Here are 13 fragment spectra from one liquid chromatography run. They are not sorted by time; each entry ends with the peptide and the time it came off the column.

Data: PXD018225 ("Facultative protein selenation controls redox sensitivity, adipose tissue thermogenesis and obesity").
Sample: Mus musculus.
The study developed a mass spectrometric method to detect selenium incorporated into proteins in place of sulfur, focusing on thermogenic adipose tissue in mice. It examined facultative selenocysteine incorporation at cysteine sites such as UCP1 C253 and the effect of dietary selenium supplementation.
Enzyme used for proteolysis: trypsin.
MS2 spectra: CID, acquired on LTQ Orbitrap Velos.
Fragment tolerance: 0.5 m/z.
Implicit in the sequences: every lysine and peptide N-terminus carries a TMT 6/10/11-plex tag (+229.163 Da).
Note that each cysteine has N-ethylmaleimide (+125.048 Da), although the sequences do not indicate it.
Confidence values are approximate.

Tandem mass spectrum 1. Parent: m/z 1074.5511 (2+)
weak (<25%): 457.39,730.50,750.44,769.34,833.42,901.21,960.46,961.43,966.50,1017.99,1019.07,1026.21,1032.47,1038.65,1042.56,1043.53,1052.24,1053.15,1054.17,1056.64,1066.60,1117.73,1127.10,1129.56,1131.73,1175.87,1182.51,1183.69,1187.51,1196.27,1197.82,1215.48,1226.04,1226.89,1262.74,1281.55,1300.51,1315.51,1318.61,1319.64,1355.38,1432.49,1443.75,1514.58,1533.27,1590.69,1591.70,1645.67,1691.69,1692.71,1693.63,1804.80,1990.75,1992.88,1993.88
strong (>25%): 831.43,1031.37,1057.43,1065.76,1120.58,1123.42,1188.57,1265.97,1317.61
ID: NITGTDEQVQQAMQSLR
Estimated probability: 99%
Close rivals: none
Fragment assignments:
457.39,b2
831.43,b6
833.42,y7
960.46,b7
961.43,y8
1042.56,y9-18
1043.53,y9-17
1065.76,p-18^2
1187.51,b9
1188.57,y10
1300.51,y11-17
1315.51,b10
1317.61,y11
1318.61,y11+i
1432.49,y12
1443.75,b11
1514.58,b12
1590.69,y14
1591.70,y14+i
1645.67,b13
1691.69,y15
1692.71,y15+i
1804.80,y16
Recorded at 50.4 min

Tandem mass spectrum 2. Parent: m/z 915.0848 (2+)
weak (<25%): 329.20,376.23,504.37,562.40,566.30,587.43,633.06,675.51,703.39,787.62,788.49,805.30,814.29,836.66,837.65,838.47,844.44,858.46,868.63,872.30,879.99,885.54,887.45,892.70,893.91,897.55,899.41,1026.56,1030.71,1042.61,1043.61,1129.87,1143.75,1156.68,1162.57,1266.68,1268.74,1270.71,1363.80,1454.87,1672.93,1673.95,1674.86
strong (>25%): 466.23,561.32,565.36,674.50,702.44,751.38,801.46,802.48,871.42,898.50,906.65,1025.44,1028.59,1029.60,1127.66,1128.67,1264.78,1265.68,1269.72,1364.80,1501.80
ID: VHVHVLGALLGQK
Estimated probability: 99%
Close rivals: none
Fragment assignments:
329.20,b1
376.23,y1
466.23,b2
504.37,y2
561.32,y3
562.40,y3+i
565.36,b3
633.06,y10^2
674.50,y4
675.51,y4+i
702.44,b4
703.39,b4+i
751.38,y12^2
787.62,y5
801.46,b5
858.46,y6
897.55,y7-18 or b6-17
898.50,y7-17
899.41,y7-17+i
1028.59,y8
1042.61,b8
1127.66,y9
1264.78,y10
1268.74,b10
1363.80,y11
Recorded at 40.1 min

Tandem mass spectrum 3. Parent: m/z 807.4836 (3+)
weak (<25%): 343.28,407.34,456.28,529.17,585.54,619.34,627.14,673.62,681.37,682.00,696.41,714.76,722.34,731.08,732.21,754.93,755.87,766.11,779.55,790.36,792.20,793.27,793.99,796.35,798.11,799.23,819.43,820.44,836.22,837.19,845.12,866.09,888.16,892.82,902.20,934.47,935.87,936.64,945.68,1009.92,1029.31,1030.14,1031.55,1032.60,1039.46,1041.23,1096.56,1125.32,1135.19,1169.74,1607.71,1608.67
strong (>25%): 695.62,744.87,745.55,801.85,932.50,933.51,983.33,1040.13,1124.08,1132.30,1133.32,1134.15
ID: IIKPCNHVLSLSFPIR
Estimated probability: 99%
Close rivals: none
Fragment assignments:
343.28,b1
407.34,b3^2
456.28,b2
619.34,y5
627.14,b6^2
695.62,b7^2
744.87,b8^2
819.43,y7
836.22,b10-18^2
845.12,b10^2
932.50,y8
983.33,y14^2
1031.55,y9
1032.60,y9+i
1039.46,y15^2
1124.08,b15^2
1607.71,y13
Recorded at 75.4 min

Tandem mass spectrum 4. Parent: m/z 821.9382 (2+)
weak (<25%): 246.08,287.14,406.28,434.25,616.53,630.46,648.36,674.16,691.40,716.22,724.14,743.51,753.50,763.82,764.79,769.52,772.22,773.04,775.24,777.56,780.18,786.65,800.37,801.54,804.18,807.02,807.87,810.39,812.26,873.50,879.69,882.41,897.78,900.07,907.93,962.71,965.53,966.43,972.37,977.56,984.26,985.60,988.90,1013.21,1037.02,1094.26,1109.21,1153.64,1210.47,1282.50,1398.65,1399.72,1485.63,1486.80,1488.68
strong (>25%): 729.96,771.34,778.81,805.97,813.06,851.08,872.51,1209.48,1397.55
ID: GFPVLEPSPEDAR
Estimated probability: 99%
Close rivals: none
Fragment assignments:
246.08,y2
287.14,b1
406.28,a2
434.25,b2
630.46,b4
674.16,y6
743.51,b5
753.50,y7-18
771.34,y7
772.22,y7+i
813.06,p-18^2
872.51,b6
873.50,b6+i
882.41,y8-18
1013.21,y9
1153.64,b9
1209.48,y11
1210.47,y11+i
1282.50,b10
1397.55,b11
1398.65,b11+i
Recorded at 41.5 min

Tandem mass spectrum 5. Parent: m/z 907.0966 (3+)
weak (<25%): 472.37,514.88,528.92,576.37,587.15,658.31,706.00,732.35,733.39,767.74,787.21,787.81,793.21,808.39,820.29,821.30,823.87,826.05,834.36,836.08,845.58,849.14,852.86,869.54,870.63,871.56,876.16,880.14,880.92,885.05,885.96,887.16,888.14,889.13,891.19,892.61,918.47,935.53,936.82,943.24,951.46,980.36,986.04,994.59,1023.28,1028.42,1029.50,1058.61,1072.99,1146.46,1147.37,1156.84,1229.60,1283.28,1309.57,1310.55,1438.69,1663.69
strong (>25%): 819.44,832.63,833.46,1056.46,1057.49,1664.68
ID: FGSHCGIPEQYCVSGVNTWR
Estimated probability: 99%
Close rivals: none
Fragment assignments:
472.37,b6^2
528.92,b7^2
576.37,y4
658.31,b4
706.00,b10^2
732.35,y6
787.81,b11^2
819.44,y7
820.29,y7+i
832.63,y13^2
889.13,y14^2
918.47,y8
943.24,b6
994.59,b14^2
1056.46,b7
1057.49,b7+i
1146.46,y9
1147.37,y9+i
1309.57,y10
1310.55,y10+i
1663.69,y13
Recorded at 67.9 min

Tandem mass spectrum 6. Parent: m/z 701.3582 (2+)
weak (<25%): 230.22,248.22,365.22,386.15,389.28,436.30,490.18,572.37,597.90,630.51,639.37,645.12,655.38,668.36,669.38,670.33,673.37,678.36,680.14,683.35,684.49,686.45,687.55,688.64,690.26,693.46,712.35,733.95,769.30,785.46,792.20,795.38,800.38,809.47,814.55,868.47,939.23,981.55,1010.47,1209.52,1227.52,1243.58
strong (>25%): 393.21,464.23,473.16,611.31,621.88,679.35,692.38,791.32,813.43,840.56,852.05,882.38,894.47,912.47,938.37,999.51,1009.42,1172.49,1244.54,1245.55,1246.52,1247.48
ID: YAFTTVSCR
Estimated probability: 99%
Close rivals: none
Fragment assignments:
365.22,a1
386.15,y2-17
393.21,b1
436.30,a2
464.23,b2
473.16,y3-17
490.18,y3
611.31,b3
690.26,y5
692.38,p-18^2
712.35,b4
785.46,a5
791.32,y6
792.20,y6+i
795.38,b5-18
813.43,b5
814.55,b5+i
894.47,b6-18
912.47,b6
938.37,y7
939.23,y7+i
981.55,b7-18
999.51,b7
1009.42,y8
1010.47,y8+i
1209.52,b8-18
1227.52,b8
Recorded at 33.7 min

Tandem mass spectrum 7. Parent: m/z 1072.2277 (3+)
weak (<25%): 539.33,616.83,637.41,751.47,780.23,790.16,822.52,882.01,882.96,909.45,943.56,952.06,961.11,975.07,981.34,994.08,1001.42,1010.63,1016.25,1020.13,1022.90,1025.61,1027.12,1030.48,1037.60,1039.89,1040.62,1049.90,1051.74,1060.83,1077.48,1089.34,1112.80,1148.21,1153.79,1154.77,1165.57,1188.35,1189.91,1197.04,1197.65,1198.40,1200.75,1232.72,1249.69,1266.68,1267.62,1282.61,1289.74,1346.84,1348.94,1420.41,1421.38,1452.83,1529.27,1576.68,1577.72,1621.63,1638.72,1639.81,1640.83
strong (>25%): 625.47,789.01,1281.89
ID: NFNKDGDLVDWWTQQSANNFK
Estimated probability: 99%
Close rivals: none
Fragment assignments:
539.33,b5^2
625.47,b7^2
637.41,y3
751.47,y4
789.01,b10^2
822.52,y5
882.01,b11^2
909.45,y6
975.07,b12^2
1025.61,b13^2
1037.60,y7
1077.48,b5
1153.79,b15^2
1165.57,y8
1188.35,b16-18^2
1197.04,b16^2
1232.72,b17^2
1249.69,b7
1266.68,y9
1267.62,y9+i
1289.74,b18^2
1346.84,b19^2
1420.41,b20^2
1452.83,y10
1576.68,b10
1577.72,b10+i
1638.72,y11
1639.81,y11+i
Recorded at 83.1 min

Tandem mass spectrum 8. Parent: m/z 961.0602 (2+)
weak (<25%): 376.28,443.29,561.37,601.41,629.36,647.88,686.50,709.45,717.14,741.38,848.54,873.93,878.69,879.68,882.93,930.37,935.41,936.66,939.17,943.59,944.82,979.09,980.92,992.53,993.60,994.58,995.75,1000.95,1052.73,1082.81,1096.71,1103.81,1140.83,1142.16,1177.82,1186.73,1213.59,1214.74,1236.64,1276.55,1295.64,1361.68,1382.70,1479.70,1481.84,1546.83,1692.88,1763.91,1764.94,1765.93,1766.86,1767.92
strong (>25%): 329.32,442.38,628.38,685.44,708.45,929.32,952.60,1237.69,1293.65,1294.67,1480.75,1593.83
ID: VIWGPFGGGIFGQK
Estimated probability: 99%
Close rivals: none
Fragment assignments:
329.32,b1
376.28,y1
442.38,b2
443.29,b2+i
561.37,y3
628.38,b3
629.36,b3+i
685.44,b4
708.45,y4
709.45,y4+i
878.69,y6
929.32,b6
930.37,b6+i
935.41,y7
992.53,y8
1213.59,b10
1236.64,y10
1293.65,y11
1479.70,y12
Recorded at 104.7 min

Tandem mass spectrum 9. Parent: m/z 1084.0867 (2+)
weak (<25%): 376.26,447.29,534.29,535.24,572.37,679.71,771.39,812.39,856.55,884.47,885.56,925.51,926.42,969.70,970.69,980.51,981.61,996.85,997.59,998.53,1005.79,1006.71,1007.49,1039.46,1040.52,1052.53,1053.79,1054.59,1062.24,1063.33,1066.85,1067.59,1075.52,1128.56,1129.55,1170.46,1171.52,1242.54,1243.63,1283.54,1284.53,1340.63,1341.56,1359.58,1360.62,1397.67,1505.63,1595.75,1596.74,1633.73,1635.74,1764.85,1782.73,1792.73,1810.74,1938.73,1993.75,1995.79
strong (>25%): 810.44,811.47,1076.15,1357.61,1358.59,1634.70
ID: RGEAQLLMNDFESAK
Estimated probability: 99%
Close rivals: none
Fragment assignments:
376.26,y1
447.29,y2
534.29,y3
535.24,y3+i
572.37,b3
771.39,b5
810.44,y5
811.47,y5+i
856.55,a6
884.47,b6
885.56,b6+i
925.51,y6
980.51,b7-17
997.59,b7
1039.46,y7
1128.56,b8
1170.46,y8
1242.54,b9
1283.54,y9
1340.63,b10-17
1341.56,b10-17+i
1357.61,b10
1595.75,y12
1633.73,b12
1764.85,y14-17
Recorded at 43.2 min

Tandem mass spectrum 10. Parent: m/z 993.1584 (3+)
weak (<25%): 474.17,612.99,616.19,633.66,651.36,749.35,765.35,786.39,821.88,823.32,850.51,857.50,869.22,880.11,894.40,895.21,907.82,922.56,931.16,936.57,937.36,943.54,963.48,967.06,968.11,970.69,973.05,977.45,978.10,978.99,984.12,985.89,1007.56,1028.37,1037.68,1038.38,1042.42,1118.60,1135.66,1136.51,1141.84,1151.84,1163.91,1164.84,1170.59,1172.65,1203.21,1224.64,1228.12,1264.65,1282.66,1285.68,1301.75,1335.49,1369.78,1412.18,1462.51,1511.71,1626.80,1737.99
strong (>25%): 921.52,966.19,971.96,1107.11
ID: CRPSLPSESMEAAQELENQM(ox)K
Estimated probability: 99%
Close rivals: none
Fragment assignments:
612.99,b8^2
651.36,y3
765.35,y4
786.39,b11^2
821.88,b12^2
857.50,b13^2
894.40,y5
895.21,y5+i
921.52,b14^2
985.89,b15^2 or y15^2
1007.56,y6
1042.42,b16^2
1107.11,b17^2
1118.60,y7-18
1136.51,y7
1224.64,b8
1228.12,b19^2
1264.65,y8
1301.75,b20^2
1335.49,y9
Recorded at 49.6 min

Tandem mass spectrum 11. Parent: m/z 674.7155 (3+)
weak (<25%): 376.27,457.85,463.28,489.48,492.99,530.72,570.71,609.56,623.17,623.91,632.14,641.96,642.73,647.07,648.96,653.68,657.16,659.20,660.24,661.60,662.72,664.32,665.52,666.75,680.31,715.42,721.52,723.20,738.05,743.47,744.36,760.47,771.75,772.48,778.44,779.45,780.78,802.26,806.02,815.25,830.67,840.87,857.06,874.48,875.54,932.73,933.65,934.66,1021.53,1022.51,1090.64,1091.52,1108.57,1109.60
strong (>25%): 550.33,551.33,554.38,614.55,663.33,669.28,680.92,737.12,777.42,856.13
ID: IWTLMFSHNISSK
Estimated probability: 99%
Close rivals: none
Fragment assignments:
376.27,y1
457.85,y6^2
463.28,y2
550.33,y3
551.33,y3+i
614.55,b8-18^2
663.33,y4
664.32,y4+i
680.31,b9^2
715.42,a4
737.12,b10^2
743.47,b4
777.42,y5
778.44,y5+i
840.87,y12^2
874.48,b5
1021.53,b6
1090.64,b7-18
1108.57,b7
1109.60,b7+i
Recorded at 75.7 min

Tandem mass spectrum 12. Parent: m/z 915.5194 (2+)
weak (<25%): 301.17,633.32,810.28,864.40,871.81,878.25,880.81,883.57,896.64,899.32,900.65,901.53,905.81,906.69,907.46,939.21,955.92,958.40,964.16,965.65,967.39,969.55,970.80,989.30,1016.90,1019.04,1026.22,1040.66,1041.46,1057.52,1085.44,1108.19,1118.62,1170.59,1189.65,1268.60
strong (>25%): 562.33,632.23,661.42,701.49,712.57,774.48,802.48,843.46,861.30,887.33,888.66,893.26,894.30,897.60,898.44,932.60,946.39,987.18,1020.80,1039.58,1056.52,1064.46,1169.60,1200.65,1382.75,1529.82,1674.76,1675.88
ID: AFNVISAWALQAGPR
Estimated probability: 99%
Close rivals: none
Fragment assignments:
301.17,b1
562.33,b3
661.42,b4
712.57,y7
774.48,b5
843.46,b6-18
898.44,y8
906.69,p-18^2
932.60,b7
969.55,y9
1039.58,y10-17
1040.66,y10-17+i
1056.52,y10
1057.52,y10+i
1118.62,b8
1169.60,y11
1170.59,y11+i
1189.65,b9
1268.60,y12
1382.75,y13
1529.82,y14
Recorded at 91.4 min

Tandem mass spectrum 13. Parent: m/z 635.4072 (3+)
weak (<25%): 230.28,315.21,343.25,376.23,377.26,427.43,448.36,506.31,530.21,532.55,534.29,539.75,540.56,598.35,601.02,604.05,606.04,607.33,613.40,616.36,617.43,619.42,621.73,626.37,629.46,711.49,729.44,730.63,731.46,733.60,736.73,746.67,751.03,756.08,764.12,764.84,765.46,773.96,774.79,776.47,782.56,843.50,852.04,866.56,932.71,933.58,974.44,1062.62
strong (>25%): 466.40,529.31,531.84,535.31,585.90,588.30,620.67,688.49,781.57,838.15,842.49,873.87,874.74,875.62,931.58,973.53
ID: LWSLLMPTKK
Estimated probability: 99%
Close rivals: none
Fragment assignments:
315.21,a1
343.25,b1
376.23,y1
466.40,y4^2
529.31,b2
530.21,b2+i
531.84,y5^2
588.30,a3 or y6^2
598.35,b3-18
616.36,b3
629.46,p-18^3
688.49,y8^2
711.49,b4-18
729.44,b4
730.63,b4+i
733.60,y2
756.08,b9-18^2
764.84,b9^2
781.57,y9^2
842.49,b5
843.50,b5+i
931.58,y4
932.71,y4+i
973.53,b6
974.44,b6+i
1062.62,y5
Recorded at 80.7 min